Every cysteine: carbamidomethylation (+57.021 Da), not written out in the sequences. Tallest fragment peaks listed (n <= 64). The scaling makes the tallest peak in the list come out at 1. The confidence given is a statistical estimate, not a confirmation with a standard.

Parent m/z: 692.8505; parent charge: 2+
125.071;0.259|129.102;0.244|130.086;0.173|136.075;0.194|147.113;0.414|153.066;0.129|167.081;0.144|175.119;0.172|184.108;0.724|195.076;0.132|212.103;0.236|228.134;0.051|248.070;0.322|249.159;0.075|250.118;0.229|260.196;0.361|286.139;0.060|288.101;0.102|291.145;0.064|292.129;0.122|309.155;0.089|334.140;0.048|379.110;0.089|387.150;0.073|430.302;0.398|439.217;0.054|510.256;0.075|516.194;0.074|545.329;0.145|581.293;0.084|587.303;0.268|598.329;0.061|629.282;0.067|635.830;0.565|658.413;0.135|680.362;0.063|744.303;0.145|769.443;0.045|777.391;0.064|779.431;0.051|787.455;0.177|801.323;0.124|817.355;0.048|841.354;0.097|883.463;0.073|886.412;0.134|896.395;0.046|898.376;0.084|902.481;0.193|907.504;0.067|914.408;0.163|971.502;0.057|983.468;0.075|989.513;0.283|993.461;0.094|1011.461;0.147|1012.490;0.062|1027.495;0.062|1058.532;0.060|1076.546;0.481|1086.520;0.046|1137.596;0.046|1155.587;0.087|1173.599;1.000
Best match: NPPSSDELDGIIK (99%)
Calculated monoisotopic mass: 1383.6882 Da; Precursor mass error: -1.2 ppm; Intensity explained: 64%; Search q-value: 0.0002; Species: Homo sapiens; Neutral mass: 1383.686 Da
Annotated peaks: 129.102 is y1-H2O+; 130.086 is y1-NH3+; 147.113 is y1+; 184.108 is a2+; 195.076 is b2-NH3+; 212.103 is b2+; 260.196 is y2+; 286.139 is int LDG; 291.145 is b3-H2O+; 292.129 is b3-NH3+; 309.155 is b3+; 387.150 is int PSSD; 430.302 is y4+; 516.194 is int PSSDE; 545.329 is y5+; 587.303 is y11++; 629.282 is int PSSDEL; 635.830 is y12++; 658.413 is y6+; 769.443 is y7-H2O+; 787.455 is y7+; 902.481 is y8+; 971.502 is y9-H2O+; 989.513 is y9+; 1058.532 is y10-H2O+; 1076.546 is y10+; 1155.587 is y11-H2O+; 1173.599 is y11+

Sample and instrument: Species in the dataset: Homo sapiens and Mus musculus. Protease for the digest: trypsin. Instrument for these spectra: Orbitrap Exploris 480.